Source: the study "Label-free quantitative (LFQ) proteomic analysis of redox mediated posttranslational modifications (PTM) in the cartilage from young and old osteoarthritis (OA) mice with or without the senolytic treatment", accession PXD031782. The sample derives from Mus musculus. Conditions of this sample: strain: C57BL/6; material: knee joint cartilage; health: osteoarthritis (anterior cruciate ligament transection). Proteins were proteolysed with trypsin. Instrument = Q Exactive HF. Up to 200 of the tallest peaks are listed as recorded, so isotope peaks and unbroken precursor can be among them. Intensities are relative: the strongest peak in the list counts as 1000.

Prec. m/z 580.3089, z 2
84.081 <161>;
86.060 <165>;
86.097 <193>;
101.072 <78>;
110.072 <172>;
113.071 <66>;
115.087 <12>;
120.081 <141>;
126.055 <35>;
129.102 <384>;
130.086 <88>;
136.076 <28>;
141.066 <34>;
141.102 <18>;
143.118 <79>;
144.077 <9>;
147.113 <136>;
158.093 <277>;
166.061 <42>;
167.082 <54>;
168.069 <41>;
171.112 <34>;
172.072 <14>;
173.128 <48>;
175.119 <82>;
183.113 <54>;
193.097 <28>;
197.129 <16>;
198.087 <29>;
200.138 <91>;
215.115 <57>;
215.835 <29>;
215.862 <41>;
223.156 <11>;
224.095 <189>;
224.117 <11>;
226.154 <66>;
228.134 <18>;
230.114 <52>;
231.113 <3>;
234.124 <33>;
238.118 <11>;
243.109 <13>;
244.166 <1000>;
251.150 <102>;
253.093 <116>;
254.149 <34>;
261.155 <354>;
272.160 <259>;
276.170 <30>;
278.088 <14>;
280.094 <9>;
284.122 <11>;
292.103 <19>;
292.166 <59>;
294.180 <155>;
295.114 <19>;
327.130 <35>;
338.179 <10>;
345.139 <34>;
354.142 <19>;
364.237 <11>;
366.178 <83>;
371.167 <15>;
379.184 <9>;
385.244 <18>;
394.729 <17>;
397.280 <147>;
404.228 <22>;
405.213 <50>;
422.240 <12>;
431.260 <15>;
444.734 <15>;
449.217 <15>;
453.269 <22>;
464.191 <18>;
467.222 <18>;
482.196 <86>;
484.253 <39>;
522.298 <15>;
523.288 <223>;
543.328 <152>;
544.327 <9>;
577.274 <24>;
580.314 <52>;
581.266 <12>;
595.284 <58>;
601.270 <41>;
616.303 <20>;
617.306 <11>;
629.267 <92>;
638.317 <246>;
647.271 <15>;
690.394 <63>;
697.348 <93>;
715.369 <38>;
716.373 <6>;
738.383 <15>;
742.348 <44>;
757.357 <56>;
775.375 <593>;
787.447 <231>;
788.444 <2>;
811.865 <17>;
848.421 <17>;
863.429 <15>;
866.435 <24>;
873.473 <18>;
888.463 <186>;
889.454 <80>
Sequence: [+57.0215]-TIIHDTQFK (likely, 70%)
Measured neutral mass: 1158.603 Da
Explained peaks: 84.081 [Imm-K-NH3], 86.097 [Imm-L/I], 101.072 [Imm-Q], 110.072 [Imm-H], 120.081 [Imm-F], 129.102 [y(1)-H2O], 130.086 [y(1)-NH3], 147.113 [y(1)], 223.156 [int IH-CO], 230.114 [int TQ], 244.166 [a(2)], 251.150 [int IH], 253.093 [int HD], 254.149 [b(2)-H2O], 272.160 [b(2)], 276.170 [y(2)-H2O], 294.180 [y(2)], 327.130 [int DTQ-H2O], 345.139 [int DTQ], 354.142 [int HDT], 364.237 [int IIH], 366.178 [int IHD], 379.184 [y(6)-H2O²⁺], 385.244 [b(3)], 404.228 [y(3)-H2O], 405.213 [y(3)-NH3], 422.240 [y(3)], 444.734 [y(7)²⁺], 467.222 [int IHDT], 482.196 [int HDTQ], 522.298 [b(4)], 523.288 [y(4)], 638.317 [y(5)], 738.383 [b(6)], 757.357 [y(6)-H2O], 775.375 [y(6)], 848.421 [b(7)-H2O], 866.435 [b(7)], 888.463 [y(7)]